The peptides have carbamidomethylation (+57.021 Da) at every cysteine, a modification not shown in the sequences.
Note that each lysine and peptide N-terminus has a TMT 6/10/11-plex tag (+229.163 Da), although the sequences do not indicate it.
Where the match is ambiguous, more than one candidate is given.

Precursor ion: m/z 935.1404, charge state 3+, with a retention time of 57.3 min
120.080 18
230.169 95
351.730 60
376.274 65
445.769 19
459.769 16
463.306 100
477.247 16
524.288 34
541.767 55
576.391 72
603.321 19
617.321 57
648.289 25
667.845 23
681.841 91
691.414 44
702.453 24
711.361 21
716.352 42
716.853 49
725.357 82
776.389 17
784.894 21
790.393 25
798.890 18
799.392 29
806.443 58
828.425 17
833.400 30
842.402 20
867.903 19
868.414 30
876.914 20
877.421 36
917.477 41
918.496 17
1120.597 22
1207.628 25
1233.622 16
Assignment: KDSEEGEESFSSVQDDLSK, 99%
Modifications: only the fixed ones
Molecular formula: C110[13C]12H194N25[15N]3O46
Theoretical neutral mass: 2802.4016 Da
Error: -0.8 ppm
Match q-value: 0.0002
Taxon: Mus musculus
Residues whose order the peaks leave open: K1-D2, S3-E4, G6-E7, S12-Q14
Peak labels:
ion	m/z
y1 +K	376.274
y2 +S	463.306
y3 +L	576.391
y4 +D	691.414
y5 +D	806.443
y8 +SVQ	1120.597
y9 +S	1207.628
b2 +KD	702.453
b2++	351.730
b4++ +SE	459.769
b5++ +E	524.288
b7 +GE	1233.622
b7++	617.321
b8++ +E	681.841
b9++ +S	725.357
b10++ +F	798.890
b11++ +S	842.402
y6-NH3	917.477
b9-H2O++	716.352
b11-H2O++	833.400
b12-H2O++	876.914
imm. F	120.080
whole tag	230.169
b9-H2O++ 13C	716.853
b10++ 13C	799.392
b12-H2O++ 13C	877.421

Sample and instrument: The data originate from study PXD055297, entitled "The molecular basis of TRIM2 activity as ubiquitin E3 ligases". Species listed for the study: Homo sapiens and Mus musculus. The sample: method: TMT isobaric labelling, high pH reversed-phase fractionation, nanoLC-MS/MS DDA; fraction: fraction 7. enzyme=trypsin. Precursor fragmentation: HCD.